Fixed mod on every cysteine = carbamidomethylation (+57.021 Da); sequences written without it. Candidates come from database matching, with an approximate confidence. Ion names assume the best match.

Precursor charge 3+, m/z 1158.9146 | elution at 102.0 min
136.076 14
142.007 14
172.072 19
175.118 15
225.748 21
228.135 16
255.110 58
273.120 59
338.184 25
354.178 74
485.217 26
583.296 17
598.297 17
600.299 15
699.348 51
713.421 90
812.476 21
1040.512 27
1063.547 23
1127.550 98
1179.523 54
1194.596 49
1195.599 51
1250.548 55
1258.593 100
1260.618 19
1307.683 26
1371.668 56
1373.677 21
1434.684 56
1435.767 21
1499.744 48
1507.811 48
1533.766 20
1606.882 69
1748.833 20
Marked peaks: 175.118 = y1+ | 338.184 = y2+ | 485.217 = y3+ | 598.297 = y4+ | 699.348 = y5+ | 1040.512 = y8+ | 1127.550 = y9+ | 1258.593 = y10+ | 1371.668 = y11+ | 1499.744 = y12+ | 172.072 = b2+ | 273.120 = b3+ | 600.299 = b6+ | 1063.547 = y9-CH4SO+ | 1194.596 = y10-CH4SO+ | 1307.683 = y11-CH4SO+ | 255.110 = b3-H2O+ | 354.178 = b4-H2O+ | 228.135 = NL internal | 136.076 = imm Y | 1195.599 = y10-CH4SO+ 13C
Rank 1: NGTVLDLGSFGDKVETTQLQLMSNNLTLM[Oxidation]YR
Chance of being right: 90%
Close rivals: none close
Calculated mass: 3473.7171 Da; Precursor mass error: +1.4 ppm; Matched intensity: 61%; Bond coverage: 13 of 30; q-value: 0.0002; Species: Solanum lycopersicum; Neutral mass: 3473.722 Da; Order not shown by the fragments: N1-G2, V4-D6, L7-L19, N24-L26

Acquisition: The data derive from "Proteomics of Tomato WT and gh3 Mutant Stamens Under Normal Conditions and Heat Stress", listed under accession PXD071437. This one is from Solanum lycopersicum. Conditions of this sample: strain: Micro-Tom; material: stamens from 10 mm floral buds. Digestion enzyme: trypsin. The experiment used Q Exactive as its mass spectrometer.